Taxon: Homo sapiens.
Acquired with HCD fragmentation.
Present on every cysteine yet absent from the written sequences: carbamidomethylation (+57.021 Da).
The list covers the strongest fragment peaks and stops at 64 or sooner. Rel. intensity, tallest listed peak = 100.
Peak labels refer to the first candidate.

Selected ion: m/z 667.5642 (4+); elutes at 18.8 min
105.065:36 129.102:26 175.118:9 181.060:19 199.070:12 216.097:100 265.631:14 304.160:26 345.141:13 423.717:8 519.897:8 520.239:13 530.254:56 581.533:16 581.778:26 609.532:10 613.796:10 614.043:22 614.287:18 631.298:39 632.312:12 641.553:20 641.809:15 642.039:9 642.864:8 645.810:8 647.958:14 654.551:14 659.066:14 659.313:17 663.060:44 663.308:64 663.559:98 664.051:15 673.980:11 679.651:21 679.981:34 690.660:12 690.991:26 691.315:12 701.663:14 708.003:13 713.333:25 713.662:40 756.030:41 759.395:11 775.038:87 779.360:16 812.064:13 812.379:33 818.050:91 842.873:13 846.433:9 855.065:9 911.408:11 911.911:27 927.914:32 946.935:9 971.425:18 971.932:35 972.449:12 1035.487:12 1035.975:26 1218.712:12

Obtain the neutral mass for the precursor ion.
Using (m/z − 1.00728) × 4, the mass is 2666.228 Da.

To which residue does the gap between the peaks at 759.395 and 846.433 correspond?
Difference 87.038, in line with serine (S) (residue mass 87.032).

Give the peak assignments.
- 175.118: y1
- 304.160: y2
- 530.254: y4
- 265.631: y4 2+
- 631.298: y5
- 759.395: y6
- 846.433: y7
- 423.717: y7 2+
- 779.360: y12 2+
- 927.914: y15 2+
- 971.425: y16 2+
- 647.958: y16 3+
- 1035.487: y17 2+
- 690.660: y17 3+
- 756.030: y19 3+
- 775.038: y20 3+
- 581.533: y20 4+
- 818.050: y21 3+
- 216.097: b2
- 345.141: b3
- 842.873: b15 2+
- 911.408: b16 2+
- 679.651: b18 3+
- 713.333: b19 3+
- 199.070: b2-NH3
- 663.060: p-H2O 4+
- 663.308: p-NH3 4+
- 581.778: y20 4+ iso1
- 663.559: p-NH3 4+ iso1
- 679.981: b18 3+ iso1
- 690.991: y17 3+ iso1
- 713.662: b19 3+ iso1
- 971.932: y16 2+ iso1

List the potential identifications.
SQEGPVKSPAECREEHSKTPEER 99%